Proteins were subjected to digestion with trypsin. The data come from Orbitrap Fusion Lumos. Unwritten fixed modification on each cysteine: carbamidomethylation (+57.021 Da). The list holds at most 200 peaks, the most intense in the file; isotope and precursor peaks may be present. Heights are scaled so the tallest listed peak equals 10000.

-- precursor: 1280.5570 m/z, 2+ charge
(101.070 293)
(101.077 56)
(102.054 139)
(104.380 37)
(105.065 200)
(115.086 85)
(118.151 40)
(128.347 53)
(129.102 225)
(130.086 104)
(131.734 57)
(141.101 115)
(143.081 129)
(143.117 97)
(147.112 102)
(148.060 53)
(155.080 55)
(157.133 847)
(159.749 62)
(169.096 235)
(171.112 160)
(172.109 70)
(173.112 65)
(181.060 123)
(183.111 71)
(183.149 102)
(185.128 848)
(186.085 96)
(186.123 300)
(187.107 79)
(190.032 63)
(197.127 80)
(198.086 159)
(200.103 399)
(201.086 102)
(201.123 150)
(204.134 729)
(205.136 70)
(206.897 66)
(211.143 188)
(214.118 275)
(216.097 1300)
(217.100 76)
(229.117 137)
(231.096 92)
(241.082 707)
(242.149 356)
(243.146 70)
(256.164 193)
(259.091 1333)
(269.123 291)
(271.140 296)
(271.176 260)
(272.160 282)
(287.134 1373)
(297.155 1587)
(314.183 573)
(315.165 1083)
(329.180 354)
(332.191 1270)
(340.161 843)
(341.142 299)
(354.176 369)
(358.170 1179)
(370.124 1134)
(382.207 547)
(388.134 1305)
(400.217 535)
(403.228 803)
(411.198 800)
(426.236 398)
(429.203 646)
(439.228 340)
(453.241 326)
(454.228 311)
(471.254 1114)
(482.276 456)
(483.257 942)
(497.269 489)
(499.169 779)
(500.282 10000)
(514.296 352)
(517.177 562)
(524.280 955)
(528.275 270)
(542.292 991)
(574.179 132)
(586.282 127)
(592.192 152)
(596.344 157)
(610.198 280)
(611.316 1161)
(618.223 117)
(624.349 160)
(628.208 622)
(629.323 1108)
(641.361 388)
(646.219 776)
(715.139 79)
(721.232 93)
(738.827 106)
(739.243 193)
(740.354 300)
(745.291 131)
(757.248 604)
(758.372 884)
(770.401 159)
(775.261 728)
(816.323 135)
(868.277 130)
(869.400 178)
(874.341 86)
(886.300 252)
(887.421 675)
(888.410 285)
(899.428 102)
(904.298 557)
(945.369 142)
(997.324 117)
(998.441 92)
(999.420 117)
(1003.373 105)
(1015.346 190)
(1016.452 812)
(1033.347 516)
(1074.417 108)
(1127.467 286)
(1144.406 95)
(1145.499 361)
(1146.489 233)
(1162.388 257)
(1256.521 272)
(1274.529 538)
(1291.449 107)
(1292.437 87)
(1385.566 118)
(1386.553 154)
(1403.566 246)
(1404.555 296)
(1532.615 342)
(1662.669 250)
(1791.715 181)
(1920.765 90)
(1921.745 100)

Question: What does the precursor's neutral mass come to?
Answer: 2559.099 Da = 2 × (m/z − 1.00728).

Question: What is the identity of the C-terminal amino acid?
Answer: Lysine (K)

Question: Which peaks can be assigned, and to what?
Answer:
147.112 y1 +K
204.134 y2 +G
332.191 y3 +Q
403.228 y4 +A
500.282 y5 +P
629.323 y6 +E
758.372 y7 +E
1016.452 y9 +EE
1145.499 y10 +E
1274.529 y11 +E
1403.566 y12 +E
1532.615 y13 +E
185.128 b2 +AL
272.160 b3 +S
400.217 b4 +Q
471.254 b5 +A
542.292 b6 +A
641.361 b7 +V
770.401 b8 +E
129.102 y1-18
130.086 y1-17
186.123 y2-18
187.107 y2-17
314.183 y3-18
315.165 y3-17
483.257 y5-17
611.316 y6-18
740.354 y7-18
869.400 y8-18
998.441 y9-18
999.420 y9-17
1127.467 y10-18
1256.521 y11-18
1385.566 y12-18
1386.553 y12-17
382.207 b4-18
453.241 b5-18
454.228 b5-17
524.280 b6-18
157.133 a2
514.296 a6
115.086 int. AA-28
141.101 int. PA-28
143.081 int. AA
143.117 int. AV-28
169.096 int. PA
171.112 int. AV
172.109 int. QA-28
183.111 int. LS-18
186.085 int. QG
198.086 int. SQ-18
200.103 int. QA
201.123 int. LS
216.097 int. SQ
229.117 int. VE
231.096 int. EE-28
241.082 int. EE-18
242.149 int. AAV
259.091 int. EE
269.123 int. SQA-18
271.140 int. QAA
287.134 int. SQA
297.155 int. PAQ
329.180 int. LSQ
354.176 int. PAQG
358.170 int. SQAA
370.124 int. EEE-18
388.134 int. EEE
517.177 int. EEEE
101.070 Imm-Q
102.054 Imm-E
205.136 y2 iso1
217.100 int. SQ iso1

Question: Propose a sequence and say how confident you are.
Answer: ALSQAAVEEEEEEEEEEEPAQGK
Match probability: 0.99
Next best: nothing close

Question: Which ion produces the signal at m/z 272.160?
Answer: What appears at m/z 272.160 is b3, namely the first 3 residues (ALS), charge 1+.

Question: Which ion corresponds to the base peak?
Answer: m/z 500.282 = y5; the last 5 residues (PAQGK), charge 1+.